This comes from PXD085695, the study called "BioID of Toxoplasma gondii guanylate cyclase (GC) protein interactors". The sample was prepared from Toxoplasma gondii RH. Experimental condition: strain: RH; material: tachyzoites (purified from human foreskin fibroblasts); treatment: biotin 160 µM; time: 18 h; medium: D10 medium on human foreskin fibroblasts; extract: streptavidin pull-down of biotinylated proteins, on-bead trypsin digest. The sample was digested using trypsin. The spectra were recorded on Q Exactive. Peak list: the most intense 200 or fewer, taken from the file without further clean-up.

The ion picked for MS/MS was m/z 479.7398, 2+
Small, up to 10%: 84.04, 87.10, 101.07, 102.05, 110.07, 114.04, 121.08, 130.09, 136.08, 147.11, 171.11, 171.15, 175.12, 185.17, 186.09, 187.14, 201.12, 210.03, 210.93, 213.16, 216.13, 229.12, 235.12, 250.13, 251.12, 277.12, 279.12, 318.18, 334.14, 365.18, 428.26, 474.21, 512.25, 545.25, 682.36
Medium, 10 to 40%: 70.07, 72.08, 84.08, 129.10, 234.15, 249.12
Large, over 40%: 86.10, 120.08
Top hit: FEGIFMSK (prob. 99%)
Calculated mass: 957.4630 Da; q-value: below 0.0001; Source protein: rRNA 2'-O-methyltransferase fibrillarin (BN1205_095540, B6K8L1); Protein's organism: Toxoplasma gondii; Observed mass: 957.465 Da; Order taken from the database: F1-E2
Fragment matches: Imm-F (120.08), Imm-L/I (86.10), a2 (249.12), y1-H2O (129.10), Imm-K-NH3 (84.08), y2 (234.15), int. GIF (318.18), y4 (512.25), y3 (365.18), y1 (147.11), Imm-E (102.05), y6 (682.36), b2 (277.12), Imm-F isotope (121.08), Imm-E-H2O (84.04), y2-H2O (216.13), b3 (334.14), Imm-L/I isotope (87.10), a2 isotope (250.13), y1-NH3 (130.09), int. GI (171.11), int. FM (279.12), int. FM-CO (251.12)